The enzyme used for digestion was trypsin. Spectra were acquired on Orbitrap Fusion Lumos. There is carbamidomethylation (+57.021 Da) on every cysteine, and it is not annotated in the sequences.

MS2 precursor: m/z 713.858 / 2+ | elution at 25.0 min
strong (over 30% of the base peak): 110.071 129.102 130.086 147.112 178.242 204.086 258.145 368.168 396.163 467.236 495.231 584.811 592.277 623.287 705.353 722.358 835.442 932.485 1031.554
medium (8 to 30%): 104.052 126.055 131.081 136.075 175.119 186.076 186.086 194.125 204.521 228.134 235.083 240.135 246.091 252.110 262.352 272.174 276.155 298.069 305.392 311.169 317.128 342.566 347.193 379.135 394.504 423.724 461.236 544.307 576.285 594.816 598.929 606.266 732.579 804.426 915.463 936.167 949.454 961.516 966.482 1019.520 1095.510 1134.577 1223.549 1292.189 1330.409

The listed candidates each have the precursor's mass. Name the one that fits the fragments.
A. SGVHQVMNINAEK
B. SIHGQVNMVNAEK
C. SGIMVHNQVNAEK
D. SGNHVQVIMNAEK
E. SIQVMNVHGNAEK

The peptide is SGNHVQVIMNAEK (D).

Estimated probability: 0.99
Identified fragments: 722.358 is b7 | 129.102 is y1-H2O | 495.231 is b5 | 110.071 is imm. H | 396.163 is b4 | 147.112 is y1 | 368.168 is a4 | 623.287 is b6 | 835.442 is b8 | 467.236 is a5 | 1031.554 is y9 | 932.485 is y8 | 705.353 is y6 | 592.277 is y5 | 258.145 is y2-H2O | 584.811 is y10^2 | 130.086 is y1-NH3 | 461.236 is y4 | 347.193 is y3 | 804.426 is y7 | 966.482 is b9 | 606.266 is b6-NH3 | 949.454 is b9-NH3 | 915.463 is y8-NH3 | 317.128 is internal MNA | 276.155 is y2 | 228.134 is internal VQ | 186.086 is internal NA | 576.285 is b11^2 | 246.091 is internal MN | 252.110 is internal NH | 379.135 is b4-NH3 | 104.052 is imm. M